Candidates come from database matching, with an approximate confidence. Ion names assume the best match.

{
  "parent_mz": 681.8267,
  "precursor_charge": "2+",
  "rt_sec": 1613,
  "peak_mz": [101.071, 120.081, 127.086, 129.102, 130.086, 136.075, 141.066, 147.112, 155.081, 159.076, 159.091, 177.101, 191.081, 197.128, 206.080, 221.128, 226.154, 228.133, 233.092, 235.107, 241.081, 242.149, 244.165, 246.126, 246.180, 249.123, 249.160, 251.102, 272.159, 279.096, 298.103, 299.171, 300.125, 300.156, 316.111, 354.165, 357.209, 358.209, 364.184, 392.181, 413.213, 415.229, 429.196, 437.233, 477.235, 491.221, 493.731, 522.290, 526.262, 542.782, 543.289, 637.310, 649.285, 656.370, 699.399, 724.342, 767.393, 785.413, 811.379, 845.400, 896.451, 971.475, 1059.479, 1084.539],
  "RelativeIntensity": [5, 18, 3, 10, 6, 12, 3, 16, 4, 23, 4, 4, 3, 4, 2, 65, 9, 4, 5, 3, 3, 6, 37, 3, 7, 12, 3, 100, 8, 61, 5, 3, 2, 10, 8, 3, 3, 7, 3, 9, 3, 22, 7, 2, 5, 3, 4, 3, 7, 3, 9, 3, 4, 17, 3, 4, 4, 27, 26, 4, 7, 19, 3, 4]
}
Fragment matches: 147.112 y1, 244.165 y2, 358.209 y3, 415.229 y4, 543.289 y5, 656.370 y6, 785.413 y7, 971.475 y8, 542.782 y9++, 279.096 b2, 392.181 b3, 129.102 y1-H2O, 130.086 y1-NH3, 226.154 y2-H2O, 526.262 y5-NH3, 477.235 y8-H2O++, 251.102 a2, 364.184 a3, 242.149 int. LQ, 272.159 int. IE(+57.02)-CO, 298.103 int. E(+57.02)E-H2O, 299.171 int. LQG, 300.156 int. IE(+57.02), 316.111 int. E(+57.02)E, 413.213 int. LQGN, 429.196 int. IE(+57.02)E, 101.071 imm. Q, 136.075 imm. Y
Peptide: DYIE(+57.02)ELQGNPK (confidence 0.90)
Modified residues: carbamidomethylation on E4 | Formula: C59H91N15O22 | Theoretical neutral mass: 1361.6463 Da | Precursor error: -5.5 ppm | Explained intensity: 63% | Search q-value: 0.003

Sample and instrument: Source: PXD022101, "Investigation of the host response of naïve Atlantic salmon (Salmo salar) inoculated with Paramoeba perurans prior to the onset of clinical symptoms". Source species: Salmo salar. The digest was prepared with trypsin. Instrument: Q Exactive, HCD.